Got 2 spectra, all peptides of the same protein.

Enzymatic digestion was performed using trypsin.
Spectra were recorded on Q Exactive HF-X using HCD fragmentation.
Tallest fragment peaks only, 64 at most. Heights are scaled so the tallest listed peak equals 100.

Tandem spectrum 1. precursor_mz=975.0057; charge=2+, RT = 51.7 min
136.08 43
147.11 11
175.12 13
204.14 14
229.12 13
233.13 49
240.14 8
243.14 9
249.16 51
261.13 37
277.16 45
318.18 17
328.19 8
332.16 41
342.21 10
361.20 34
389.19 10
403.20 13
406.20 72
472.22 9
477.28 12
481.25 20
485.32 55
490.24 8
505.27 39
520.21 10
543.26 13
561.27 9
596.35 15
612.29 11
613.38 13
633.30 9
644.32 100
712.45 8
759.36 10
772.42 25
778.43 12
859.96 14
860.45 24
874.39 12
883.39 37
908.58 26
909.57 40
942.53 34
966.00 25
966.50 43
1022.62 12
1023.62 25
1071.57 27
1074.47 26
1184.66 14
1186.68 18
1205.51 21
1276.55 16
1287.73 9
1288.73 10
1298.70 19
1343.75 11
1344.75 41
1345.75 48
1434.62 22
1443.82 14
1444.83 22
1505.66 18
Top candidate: ETYGSLNLEGLKPGEWR
Posterior probability: 99%
Alternatives: none
Interpreted peaks:
136.08: immonium Y
175.12: y1
361.20: y2
520.21: b5-H2O
633.30: b6-H2O
644.32: y5
772.42: y6
778.43: y14 2+
859.96: y15 2+
942.53: y8
966.00: p-H2O 2+
966.50: p-H2O 2+ 13C
1071.57: y9
1184.66: y10
1298.70: y11
Probable second peptide in the scan: YIEVVGTYNPVVQPAAVK [z=2] - y1 147.11, b2 277.16, b3 406.20, y5 485.32, b4 505.27, y7 712.45, y10 1022.62, y13 1343.75

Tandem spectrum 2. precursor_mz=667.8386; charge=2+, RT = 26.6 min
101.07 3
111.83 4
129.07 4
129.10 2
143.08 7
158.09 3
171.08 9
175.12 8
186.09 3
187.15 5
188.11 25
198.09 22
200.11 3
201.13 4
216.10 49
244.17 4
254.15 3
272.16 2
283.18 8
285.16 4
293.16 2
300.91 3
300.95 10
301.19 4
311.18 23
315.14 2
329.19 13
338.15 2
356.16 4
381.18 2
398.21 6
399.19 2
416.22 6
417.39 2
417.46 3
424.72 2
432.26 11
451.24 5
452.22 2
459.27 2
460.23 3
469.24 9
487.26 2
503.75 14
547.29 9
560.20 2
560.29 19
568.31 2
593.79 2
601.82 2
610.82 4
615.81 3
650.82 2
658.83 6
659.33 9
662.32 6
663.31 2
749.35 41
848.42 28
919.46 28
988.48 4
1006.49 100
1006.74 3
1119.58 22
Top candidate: NTISAVSDDKER
Posterior probability: 99%
Alternatives: none
Interpreted peaks:
158.09: y1-NH3
175.12: y1
188.11: a2
198.09: b2-H2O
201.13: internal IS
216.10: b2
254.15: internal ISA-H2O
272.16: internal ISA
301.19: a3
311.18: b3-H2O
329.19: b3
398.21: b4-H2O
399.19: b4-NH3
416.22: b4
424.72: y7 2+
432.26: y3
460.23: y8 2+
469.24: b5-H2O
487.26: b5
503.75: y9 2+
547.29: y4
560.29: y10 2+
568.31: b6-H2O
601.82: y11-H2O 2+
610.82: y11 2+
658.83: p-H2O 2+
659.33: p-NH3 2+
662.32: y5
749.35: y6
848.42: y7
919.46: y8
988.48: y9-H2O
1006.49: y9
1119.58: y10

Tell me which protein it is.
Pseudouridine synthase (RAK27_17460, A0AAW9KBC3, Carnobacterium maltaromaticum).

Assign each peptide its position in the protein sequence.
NTISAVSDDKER (70-81), ETYGSLNLEGLKPGEWR (207-223).

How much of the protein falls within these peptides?
29 out of 247 residues (12%).